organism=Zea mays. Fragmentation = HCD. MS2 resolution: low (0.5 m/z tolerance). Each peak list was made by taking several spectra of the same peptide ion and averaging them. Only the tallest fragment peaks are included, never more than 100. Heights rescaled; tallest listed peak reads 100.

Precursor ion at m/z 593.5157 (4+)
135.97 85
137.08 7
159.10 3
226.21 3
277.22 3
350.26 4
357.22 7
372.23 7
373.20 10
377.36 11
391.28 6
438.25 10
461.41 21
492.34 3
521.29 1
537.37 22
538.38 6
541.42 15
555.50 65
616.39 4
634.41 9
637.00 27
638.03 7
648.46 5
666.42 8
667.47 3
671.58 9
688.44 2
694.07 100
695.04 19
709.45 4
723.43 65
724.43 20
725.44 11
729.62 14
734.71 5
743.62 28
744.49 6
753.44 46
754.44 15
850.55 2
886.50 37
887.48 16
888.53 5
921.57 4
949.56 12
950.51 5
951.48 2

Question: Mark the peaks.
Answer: 694.07 b12 2+, 135.97 imm(Y), 723.43 y6, 555.50 b10 2+, 753.44 b7, 886.50 y7, 743.62 b13 2+, 637.00 b11 2+, 537.37 y4, 724.43 y6 isotope, 887.48 y7 isotope, 754.44 b7 isotope, 949.56 b9, 377.36 b7 2+, 373.20 y3-NH3, 666.42 y5, 372.23 y3-H2O, 538.38 y4 isotope, 950.51 b9 isotope, 648.46 y5-H2O, 921.57 a9, 616.39 b6, 667.47 y5 isotope, 159.10 b2, 850.55 b8

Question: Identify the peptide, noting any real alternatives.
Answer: GTDREGHPVC(cam)YNVYGEFQDK [very strong, 99%]

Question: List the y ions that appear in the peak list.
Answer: y4, y5, y6 and y7.

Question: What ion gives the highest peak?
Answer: Ion: b12 2+. m/z: 694.07. Corresponds to the first 12 residues (GTDREGHPVCYN), charge 2+.

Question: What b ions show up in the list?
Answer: b2, b6, b7, b8, b9, b10, b11, b12 and b13.

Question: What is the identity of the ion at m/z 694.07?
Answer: At m/z 694.07: b12 2+, corresponding to the first 12 residues (GTDREGHPVCYN), charge 2+.